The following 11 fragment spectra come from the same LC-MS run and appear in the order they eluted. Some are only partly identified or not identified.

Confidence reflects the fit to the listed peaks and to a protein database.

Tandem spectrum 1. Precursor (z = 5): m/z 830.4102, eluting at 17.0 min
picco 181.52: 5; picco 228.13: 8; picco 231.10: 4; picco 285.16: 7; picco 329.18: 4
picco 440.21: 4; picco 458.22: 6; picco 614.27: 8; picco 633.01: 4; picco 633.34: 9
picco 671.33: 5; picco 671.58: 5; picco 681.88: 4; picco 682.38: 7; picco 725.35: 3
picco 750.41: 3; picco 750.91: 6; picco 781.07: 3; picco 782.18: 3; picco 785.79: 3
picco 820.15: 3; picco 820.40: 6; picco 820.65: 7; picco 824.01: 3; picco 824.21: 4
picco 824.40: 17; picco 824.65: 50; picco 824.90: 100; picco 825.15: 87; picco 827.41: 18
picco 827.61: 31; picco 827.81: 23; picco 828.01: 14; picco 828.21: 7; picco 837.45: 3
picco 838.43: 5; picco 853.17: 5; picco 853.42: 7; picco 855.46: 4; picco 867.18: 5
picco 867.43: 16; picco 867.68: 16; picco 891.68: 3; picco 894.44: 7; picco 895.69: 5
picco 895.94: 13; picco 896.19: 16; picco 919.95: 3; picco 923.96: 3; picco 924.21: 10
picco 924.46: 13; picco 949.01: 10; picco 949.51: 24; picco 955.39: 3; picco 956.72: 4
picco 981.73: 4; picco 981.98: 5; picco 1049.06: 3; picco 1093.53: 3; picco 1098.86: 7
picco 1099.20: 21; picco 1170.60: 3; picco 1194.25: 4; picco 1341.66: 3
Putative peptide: LNTELNGLPGGRMDPEDGGEAQPTAQHSTASPPTVPRPPR [toss-up]
Fragment ions: 228.13 b2 | 329.18 b3 | 440.21 b4-H2O | 458.22 b4 | 633.01 y18+++ | 681.88 y13++ | 725.35 b7-NH3 | 750.41 y14++ | 837.45 b8-H2O | 838.43 b8-NH3 | 855.46 b8 | 949.01 y18++

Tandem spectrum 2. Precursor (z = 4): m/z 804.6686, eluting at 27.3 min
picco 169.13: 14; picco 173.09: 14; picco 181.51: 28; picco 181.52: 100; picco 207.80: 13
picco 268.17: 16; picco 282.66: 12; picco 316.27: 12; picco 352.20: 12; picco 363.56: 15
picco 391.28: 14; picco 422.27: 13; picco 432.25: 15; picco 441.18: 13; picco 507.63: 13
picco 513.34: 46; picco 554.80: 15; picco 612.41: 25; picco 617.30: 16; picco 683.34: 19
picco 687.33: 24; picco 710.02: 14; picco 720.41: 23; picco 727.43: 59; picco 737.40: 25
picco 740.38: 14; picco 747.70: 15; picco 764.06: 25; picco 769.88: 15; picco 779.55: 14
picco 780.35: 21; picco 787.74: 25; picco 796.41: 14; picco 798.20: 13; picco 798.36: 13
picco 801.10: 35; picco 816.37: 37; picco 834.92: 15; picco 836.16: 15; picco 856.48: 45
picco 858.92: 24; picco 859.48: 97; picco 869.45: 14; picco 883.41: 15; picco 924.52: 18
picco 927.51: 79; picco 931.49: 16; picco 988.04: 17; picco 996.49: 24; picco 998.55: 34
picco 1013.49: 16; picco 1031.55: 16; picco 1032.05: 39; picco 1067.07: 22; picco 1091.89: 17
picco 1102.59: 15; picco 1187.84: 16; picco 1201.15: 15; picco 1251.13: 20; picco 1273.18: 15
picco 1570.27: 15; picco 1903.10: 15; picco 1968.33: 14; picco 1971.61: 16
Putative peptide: ADSTQLAEPVAASEQPRPLQQAAEDVPAVVK [very likely]
Order not fixed by the main ion series: A1-A7, P9-V10, E14-Q15, P16-Q21, P27-K31
Fragment ions: 268.17 internal PVA | 513.34 y5 | 554.80 y11-H2O++ | 612.41 y6 | 687.33 b7 | 720.41 internal PRPLQQ | 727.43 y7 | 798.36 b8-H2O | 816.37 b8 | 856.48 y8 | 859.48 y16++ | 927.51 y9 | 988.04 y18++ | 998.55 y10 | 1031.55 y19++ | 1067.07 y20++ | 1102.59 y21++

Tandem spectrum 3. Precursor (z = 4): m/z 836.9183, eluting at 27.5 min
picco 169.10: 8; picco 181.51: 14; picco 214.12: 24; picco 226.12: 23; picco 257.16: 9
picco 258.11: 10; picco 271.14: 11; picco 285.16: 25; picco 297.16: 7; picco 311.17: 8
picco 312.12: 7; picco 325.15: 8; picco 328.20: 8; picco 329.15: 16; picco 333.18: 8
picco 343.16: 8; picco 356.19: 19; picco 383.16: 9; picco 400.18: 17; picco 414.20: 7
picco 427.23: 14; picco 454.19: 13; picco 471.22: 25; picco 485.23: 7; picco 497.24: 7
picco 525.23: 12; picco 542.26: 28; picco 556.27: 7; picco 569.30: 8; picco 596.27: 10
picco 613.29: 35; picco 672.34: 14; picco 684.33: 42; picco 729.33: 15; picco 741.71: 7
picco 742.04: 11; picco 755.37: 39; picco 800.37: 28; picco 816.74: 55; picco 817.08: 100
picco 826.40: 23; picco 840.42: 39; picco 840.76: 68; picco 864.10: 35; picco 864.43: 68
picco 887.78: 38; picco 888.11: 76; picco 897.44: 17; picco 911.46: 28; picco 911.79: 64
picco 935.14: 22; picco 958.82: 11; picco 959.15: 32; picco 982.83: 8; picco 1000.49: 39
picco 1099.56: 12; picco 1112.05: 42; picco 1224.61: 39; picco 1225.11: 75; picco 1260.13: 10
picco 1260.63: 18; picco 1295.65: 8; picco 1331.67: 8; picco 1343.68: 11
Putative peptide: AAQEAAAAAAAPQPGPHVAFSSPFVSLAC(cam)HVGEK [near certain]
Order not fixed by the main ion series: A1-Q3, P12-Q13, P14-S22, P23-F24, S26-L27, H30-V31, G32-K34
Fragment ions: 169.10 internal AP | 214.12 internal AAA | 226.12 internal PQ | 258.11 internal QE | 271.14 b3 | 285.16 y5++ | 297.16 internal APQ | 311.17 internal AAAP | 329.15 internal AQE | 333.18 y3 | 343.16 internal EAAA | 383.16 b4-NH3 | 400.18 b4 | 454.19 b5-NH3 | 471.22 b5 | 525.23 b6-NH3 | 542.26 b6 | 569.30 y5 | 596.27 b7-NH3 | 613.29 b7 | 672.34 y12++ | 684.33 b8 | 729.33 y6 | 741.71 y21+++ | 742.04 y21+++ 13C | 755.37 b9 | 800.37 y7 | 816.74 y23+++ | 817.08 y23+++ 13C | 826.40 b10 | 840.42 y24+++ | 840.76 y24+++ 13C | 864.10 y25+++ | 864.43 y25+++ 13C | 887.78 y26+++ | 888.11 y26+++ 13C | 897.44 b11 | 911.46 y27+++ | 911.79 y27+++ 13C | 935.14 y28+++ | 958.82 y29+++ | 959.15 y29+++ 13C | 1000.49 y9 | 1099.56 y10 | 1112.05 y21++ | 1224.61 y23++ | 1225.11 y23++ 13C | 1260.13 y24++ | 1260.63 y24++ 13C | 1295.65 y25++ | 1343.68 y12

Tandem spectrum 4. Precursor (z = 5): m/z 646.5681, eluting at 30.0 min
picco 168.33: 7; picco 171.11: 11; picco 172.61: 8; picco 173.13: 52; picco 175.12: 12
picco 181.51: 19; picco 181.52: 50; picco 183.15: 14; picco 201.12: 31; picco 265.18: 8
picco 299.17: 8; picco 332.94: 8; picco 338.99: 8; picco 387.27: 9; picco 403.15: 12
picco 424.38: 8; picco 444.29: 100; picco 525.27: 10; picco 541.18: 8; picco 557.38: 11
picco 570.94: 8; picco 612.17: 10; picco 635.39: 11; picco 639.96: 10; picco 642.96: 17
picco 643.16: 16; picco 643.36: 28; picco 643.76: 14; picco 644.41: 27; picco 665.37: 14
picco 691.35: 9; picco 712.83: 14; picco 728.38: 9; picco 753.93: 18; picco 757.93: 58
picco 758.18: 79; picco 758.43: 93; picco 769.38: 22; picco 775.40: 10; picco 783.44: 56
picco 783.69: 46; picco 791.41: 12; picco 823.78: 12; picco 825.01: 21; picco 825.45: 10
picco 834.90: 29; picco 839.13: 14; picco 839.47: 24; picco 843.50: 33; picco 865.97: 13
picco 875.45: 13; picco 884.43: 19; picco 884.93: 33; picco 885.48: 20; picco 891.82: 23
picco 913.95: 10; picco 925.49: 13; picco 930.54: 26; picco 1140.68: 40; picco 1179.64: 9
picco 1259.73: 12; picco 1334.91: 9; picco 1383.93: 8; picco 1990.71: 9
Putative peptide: VTSEADVPKAAAHVGFPAVIKPISGAASLGVIR [very likely]
Order not fixed by the main ion series: V1-T2, S3-F16, P17-K21, P22-I23, G25-A27, V31-I32
Fragment ions: 173.13 a2 | 175.12 y1 | 201.12 b2 | 387.27 y3 | 403.15 internal SEAD | 444.29 y4 | 557.38 y5 | 642.96 p-H2O^5 | 643.16 p-NH3^5 | 643.36 p-NH3^5 13C | 644.41 y6 | 825.01 y17++ | 843.50 y9 | 930.54 y10 | 1140.68 y12

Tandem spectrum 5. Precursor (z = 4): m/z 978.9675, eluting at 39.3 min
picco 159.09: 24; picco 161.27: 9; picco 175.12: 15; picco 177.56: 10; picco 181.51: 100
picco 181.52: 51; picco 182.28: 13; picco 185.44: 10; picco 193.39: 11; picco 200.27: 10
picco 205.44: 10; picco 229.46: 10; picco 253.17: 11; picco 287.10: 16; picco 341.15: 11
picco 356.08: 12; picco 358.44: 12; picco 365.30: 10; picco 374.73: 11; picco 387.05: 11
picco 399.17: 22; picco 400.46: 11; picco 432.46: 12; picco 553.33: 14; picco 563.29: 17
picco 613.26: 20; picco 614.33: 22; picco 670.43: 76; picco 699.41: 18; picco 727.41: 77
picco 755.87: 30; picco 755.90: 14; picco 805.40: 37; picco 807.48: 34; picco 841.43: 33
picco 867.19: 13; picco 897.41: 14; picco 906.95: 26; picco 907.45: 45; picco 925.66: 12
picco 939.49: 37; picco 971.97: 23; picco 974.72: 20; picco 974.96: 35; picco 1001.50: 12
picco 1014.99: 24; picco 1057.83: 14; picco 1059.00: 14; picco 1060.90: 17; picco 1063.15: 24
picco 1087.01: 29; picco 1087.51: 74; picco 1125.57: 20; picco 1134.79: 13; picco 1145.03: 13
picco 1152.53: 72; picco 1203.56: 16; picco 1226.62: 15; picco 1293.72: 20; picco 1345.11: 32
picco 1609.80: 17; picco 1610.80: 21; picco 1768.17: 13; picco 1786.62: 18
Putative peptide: LRGSEALPDWVDGNVMGSSEMGDTDSTAQVHPALLTR [very likely]
Order not fixed by the main ion series: L1-A6, P8-D9, D12-N14, G17-S18, S19-E20, G22-D25, S26-T27, A28-V30, P32-T36
Fragment ions: 159.09 W immonium | 175.12 y1 | 253.17 b2-NH3 | 287.10 internal DGN | 399.17 internal PDW | 553.33 y10++ | 563.29 b10++ | 613.26 internal PDWVD | 614.33 b6 | 670.43 y6 | 699.41 a7 | 727.41 b7 | 755.87 b14++ | 805.40 b15++ | 807.48 y7 | 841.43 y16++ | 906.95 y17++ | 907.45 y17++ 13C | 939.49 b9 | 974.72 p-NH3++++ | 974.96 p-NH3++++ 13C | 1014.99 y19++ | 1087.01 y21++ | 1087.51 y21++ 13C | 1125.57 b10 | 1152.53 y22++ | 1293.72 y12 | 1345.11 y26++ | 1609.80 b15 | 1610.80 b15 13C

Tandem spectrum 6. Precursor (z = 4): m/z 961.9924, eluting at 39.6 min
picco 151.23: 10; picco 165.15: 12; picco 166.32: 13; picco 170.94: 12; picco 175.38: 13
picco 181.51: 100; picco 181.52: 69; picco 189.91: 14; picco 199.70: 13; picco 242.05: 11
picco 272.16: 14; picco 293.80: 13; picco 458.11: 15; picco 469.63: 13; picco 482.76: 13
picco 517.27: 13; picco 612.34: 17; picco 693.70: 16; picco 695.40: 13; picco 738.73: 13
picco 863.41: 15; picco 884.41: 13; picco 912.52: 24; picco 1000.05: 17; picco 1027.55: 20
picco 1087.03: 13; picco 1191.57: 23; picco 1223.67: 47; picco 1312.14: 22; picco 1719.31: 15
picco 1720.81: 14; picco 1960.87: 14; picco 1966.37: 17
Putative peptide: SGLSFVALARPGSC(cam)MPHGPTLDELQPVDPAKVAAEAR [toss-up]
Fragment ions: 517.27 y5 | 612.34 y12++ | 738.73 y21+++ | 912.52 y9 | 1027.55 y10 | 1223.67 y12

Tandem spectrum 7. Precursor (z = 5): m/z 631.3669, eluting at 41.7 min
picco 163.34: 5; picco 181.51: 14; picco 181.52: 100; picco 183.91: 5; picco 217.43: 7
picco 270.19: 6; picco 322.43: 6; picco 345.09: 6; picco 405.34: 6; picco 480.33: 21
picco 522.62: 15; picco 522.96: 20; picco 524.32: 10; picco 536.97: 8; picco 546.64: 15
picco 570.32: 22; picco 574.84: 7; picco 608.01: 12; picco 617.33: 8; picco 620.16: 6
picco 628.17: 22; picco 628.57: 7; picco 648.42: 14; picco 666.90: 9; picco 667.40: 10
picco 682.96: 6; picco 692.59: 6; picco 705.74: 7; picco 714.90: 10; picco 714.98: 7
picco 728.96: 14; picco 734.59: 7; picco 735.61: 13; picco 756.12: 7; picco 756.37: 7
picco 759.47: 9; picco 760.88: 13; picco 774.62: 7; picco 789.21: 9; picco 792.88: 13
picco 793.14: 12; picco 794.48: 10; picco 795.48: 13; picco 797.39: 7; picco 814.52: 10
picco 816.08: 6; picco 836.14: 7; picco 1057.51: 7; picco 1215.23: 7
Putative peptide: RIPLPAFDKYGLGHAALLATPHLQAALGLK [very likely]
Order not fixed by the main ion series: R1-I2, P3-L4, P5-A6, D8-K9, Y10-G13, A15-L17, L18-A19, P21-K30
Fragment ions: 270.19 b2 | 480.33 b4 | 522.62 b14+++ | 522.96 b14+++ 13C | 524.32 y10++ | 574.84 y11++ | 648.42 b6 | 666.90 y13++ | 667.40 y13++ 13C | 705.74 y21+++ | 714.90 b13++ | 794.48 y16++ | 795.48 b7

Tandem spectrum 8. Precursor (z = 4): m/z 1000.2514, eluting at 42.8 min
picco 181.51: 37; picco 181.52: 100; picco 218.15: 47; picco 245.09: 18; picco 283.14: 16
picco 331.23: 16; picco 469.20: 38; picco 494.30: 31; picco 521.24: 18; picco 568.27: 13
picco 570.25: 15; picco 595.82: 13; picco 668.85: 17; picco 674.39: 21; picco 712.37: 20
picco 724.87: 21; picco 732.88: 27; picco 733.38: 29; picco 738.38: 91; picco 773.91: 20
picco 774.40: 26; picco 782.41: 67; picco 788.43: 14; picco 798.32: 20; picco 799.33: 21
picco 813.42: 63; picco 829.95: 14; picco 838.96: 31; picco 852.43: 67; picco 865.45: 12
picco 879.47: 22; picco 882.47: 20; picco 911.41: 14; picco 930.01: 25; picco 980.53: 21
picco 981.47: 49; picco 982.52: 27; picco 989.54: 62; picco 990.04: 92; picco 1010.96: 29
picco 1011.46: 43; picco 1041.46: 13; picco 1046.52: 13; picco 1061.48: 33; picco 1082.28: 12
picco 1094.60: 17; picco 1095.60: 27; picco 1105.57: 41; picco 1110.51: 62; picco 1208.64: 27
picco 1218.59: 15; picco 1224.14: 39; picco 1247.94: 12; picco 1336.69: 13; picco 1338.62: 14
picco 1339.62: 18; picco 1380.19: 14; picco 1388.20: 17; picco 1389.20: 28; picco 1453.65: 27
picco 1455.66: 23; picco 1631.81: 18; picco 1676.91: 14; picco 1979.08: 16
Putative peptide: ARIEGANTPALNQQVLSLTPANADVDDLEENPM(ox)YLAK [near certain]
Order not fixed by the main ion series: A1-N7, P9-L11, P20-V25, P32-M33, A36-K37
Fragment ions: 218.15 y2 | 245.09 internal PM(ox) | 283.14 internal PAN | 331.23 y3 | 469.20 internal PANAD | 494.30 y4 | 521.24 internal PM(ox)YL | 568.27 internal PANADV | 595.82 b12-H2O++ | 668.85 b13++ | 674.39 y6-CH4SO | 712.37 b7 | 732.88 b14++ | 733.38 b14++ 13C | 738.38 y6 | 773.91 b15-NH3++ | 774.40 b15-NH3++ 13C | 782.41 b15++ | 788.43 y7-CH4SO | 813.42 b8 | 829.95 b16-H2O++ | 838.96 b16++ | 852.43 y7 | 882.47 b17++ | 930.01 b18-H2O++ | 980.53 b19-H2O++ | 981.47 y8 | 989.54 b19++ | 990.04 b19++ 13C | 1010.96 y18++ | 1011.46 y18++ 13C | 1046.52 y9-CH4SO | 1061.48 y19++ | 1094.60 b11 | 1110.51 y9 | 1208.64 b12 | 1336.69 b13 | 1338.62 y11 | 1339.62 y11 13C | 1388.20 b27++ | 1453.65 y12 | 1676.91 b16

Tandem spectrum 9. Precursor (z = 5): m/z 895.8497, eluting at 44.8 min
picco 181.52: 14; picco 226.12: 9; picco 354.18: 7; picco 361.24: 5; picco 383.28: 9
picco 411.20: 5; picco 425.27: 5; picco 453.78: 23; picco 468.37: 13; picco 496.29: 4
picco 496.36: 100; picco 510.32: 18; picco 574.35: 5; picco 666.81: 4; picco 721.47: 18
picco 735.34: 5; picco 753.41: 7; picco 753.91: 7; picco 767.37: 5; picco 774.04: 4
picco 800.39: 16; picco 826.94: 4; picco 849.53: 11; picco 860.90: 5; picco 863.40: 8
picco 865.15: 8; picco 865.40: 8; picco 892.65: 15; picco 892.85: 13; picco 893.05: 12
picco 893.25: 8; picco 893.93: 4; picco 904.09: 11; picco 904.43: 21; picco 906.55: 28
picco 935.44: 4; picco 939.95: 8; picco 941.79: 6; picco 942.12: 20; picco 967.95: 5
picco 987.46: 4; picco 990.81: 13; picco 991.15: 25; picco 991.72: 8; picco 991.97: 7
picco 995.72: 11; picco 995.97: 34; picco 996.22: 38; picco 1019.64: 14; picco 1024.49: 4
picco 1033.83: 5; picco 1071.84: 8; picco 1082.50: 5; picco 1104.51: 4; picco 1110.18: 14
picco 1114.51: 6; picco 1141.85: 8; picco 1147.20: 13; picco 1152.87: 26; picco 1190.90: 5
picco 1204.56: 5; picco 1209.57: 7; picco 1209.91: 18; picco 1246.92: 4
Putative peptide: RLLIPQQGIQDNEFIEVYRLDGYDGPIAFNHQEVTAC(cam)R [very likely]
Order not fixed by the main ion series: R1-L3, P5-Q6, E16-D21, G22-D24, G25-I27, A28-F29, N30-H31, E33-R38
Fragment ions: 226.12 internal PQ | 354.18 internal PQQ | 361.24 b6++ | 383.28 b3 | 411.20 internal PQQG | 425.27 b7++ | 453.78 b8++ | 468.37 a4 | 496.36 b4 | 510.32 b9++ | 574.35 b10++ | 666.81 y11++ | 721.47 b6 | 735.34 y6 | 753.41 b13++ | 753.91 b13++ 13C | 800.39 y14++ | 826.94 b14++ | 849.53 b7 | 863.40 y7 | 904.09 y23+++ | 904.43 y23+++ 13C | 906.55 b8 | 941.79 y24+++ | 942.12 y24+++ 13C | 967.95 y17++ | 990.81 y25+++ | 991.15 y25+++ 13C | 1019.64 b9 | 1033.83 y26+++ | 1071.84 y27+++ | 1110.18 y28+++ | 1114.51 y9 | 1152.87 y29+++ | 1209.57 y31+++ | 1209.91 y31+++ 13C

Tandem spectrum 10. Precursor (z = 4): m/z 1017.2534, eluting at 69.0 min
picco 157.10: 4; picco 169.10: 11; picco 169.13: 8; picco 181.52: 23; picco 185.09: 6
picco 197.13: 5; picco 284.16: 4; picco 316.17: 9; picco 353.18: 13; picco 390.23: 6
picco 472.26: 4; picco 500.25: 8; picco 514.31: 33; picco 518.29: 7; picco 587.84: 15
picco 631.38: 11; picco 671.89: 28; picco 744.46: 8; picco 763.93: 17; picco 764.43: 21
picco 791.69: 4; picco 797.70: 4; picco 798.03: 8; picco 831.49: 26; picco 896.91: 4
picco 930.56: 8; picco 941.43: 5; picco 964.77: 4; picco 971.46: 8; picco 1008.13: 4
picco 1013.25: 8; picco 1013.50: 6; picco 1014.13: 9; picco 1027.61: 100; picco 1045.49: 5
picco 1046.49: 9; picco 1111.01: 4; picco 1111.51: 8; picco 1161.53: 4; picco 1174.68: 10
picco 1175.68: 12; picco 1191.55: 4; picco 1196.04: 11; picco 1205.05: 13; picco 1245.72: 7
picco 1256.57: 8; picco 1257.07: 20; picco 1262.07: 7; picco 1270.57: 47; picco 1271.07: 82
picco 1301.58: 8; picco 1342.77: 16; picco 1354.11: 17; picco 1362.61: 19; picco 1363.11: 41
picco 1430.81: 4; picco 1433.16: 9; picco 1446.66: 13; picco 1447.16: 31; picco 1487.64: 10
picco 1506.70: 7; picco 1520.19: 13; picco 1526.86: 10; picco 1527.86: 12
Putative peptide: IC(cam)ESIRPDNTDADFRLWMTSMPSPAFPVSILQGSVK [near certain]
Order not fixed by the main ion series: I1-D8, N9-D11, A12-D13, F14-W17, P22-S23, G33-K36
Fragment ions: 157.10 internal PS-CO | 169.10 internal PA | 169.13 internal PV-CO | 185.09 internal PS | 197.13 internal PV | 284.16 internal PVS | 316.17 internal PAF | 353.18 internal PSPA | 390.23 y4 | 500.25 internal PSPAF | 514.31 y10++ | 518.29 y5 | 587.84 y11++ | 631.38 y6 | 671.89 y13++ | 744.46 y7 | 763.93 y15++ | 764.43 y15++ 13C | 831.49 y8 | 930.56 y9 | 964.77 b25+++ | 971.46 b8 | 1027.61 y10 | 1045.49 b17++ | 1111.01 b18++ | 1111.51 b18++ 13C | 1161.53 b19++ | 1174.68 y11 | 1175.68 y11 13C | 1196.04 b20-H2O++ | 1205.05 b20++ | 1245.72 y12 | 1262.07 b21-NH3++ | 1270.57 b21++ | 1271.07 b21++ 13C | 1301.58 b11 | 1342.77 y13 | 1354.11 b23-NH3++ | 1362.61 b23++ | 1363.11 b23++ 13C | 1446.66 b25++ | 1447.16 b25++ 13C | 1487.64 b13 | 1520.19 b26++ | 1526.86 y15 | 1527.86 y15 13C

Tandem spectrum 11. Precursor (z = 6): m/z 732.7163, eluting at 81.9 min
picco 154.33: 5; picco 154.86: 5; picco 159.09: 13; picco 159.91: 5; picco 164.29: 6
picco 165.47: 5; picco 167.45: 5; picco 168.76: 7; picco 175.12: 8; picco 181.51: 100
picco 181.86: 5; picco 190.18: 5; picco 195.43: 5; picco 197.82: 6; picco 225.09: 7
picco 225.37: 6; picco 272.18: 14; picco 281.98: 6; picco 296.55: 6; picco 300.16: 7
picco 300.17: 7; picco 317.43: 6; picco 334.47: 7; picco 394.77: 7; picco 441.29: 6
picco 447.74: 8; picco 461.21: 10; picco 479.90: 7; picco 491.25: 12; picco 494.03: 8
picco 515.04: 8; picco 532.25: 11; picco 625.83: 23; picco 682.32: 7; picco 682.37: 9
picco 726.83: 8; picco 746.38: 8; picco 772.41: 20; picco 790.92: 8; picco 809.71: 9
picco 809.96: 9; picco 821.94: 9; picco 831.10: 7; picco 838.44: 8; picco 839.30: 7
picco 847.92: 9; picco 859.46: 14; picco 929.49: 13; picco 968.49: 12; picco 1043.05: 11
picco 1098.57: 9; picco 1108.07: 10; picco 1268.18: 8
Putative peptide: NKNQNTWIVLDGPVDAIWIENLNTVLDDNKVLTLANGDR [very likely]
Order not fixed by the main ion series: N1-V9, L10-D15, A16-I17, W18-E20, N21-L22, N23-T24, L26-V31, T33-L34, N36-D38
Fragment ions: 159.09 W immonium | 175.12 y1 | 300.16 internal DAI | 461.21 y4 | 491.25 b8-H2O++ | 532.25 y5 | 682.32 b6-H2O | 746.38 y7 | 772.41 y14++ | 821.94 y15++ | 838.44 y22+++ | 847.92 b15++ | 859.46 y8 | 929.49 y17++ | 1043.05 y19++ | 1098.57 b9

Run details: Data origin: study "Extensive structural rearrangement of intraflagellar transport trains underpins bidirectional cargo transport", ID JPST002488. The sample under study is from Chlamydomonas reinhardtii. The study determines the structure of retrograde intraflagellar transport trains in Chlamydomonas cilia using cryo-electron tomography and in situ cross-linking mass spectrometry. Cilia from a temperature-sensitive dynein-2 mutant, shifted to the restrictive temperature to enrich retrograde trains, were cross-linked with DSSO during deciliation. Size-exclusion fractions of the digest were analysed by LC-MS in two independent preparations. Experimental condition: strain: CC-4422 (dhc1b-3, mt+); genotype: dhc1b-3 temperature-sensitive dynein-2 heavy chain mutant; material: cilia; treatment: 34 °C for 10 hours, in situ DSSO cross-linking; medium: Tris-acetate-phosphate (TAP); extract: DSSO cross-linked peptides, size exclusion chromatography fraction; fraction: SEC B2. Enzyme: trypsin. What were the spectra measured on? Orbitrap Eclipse.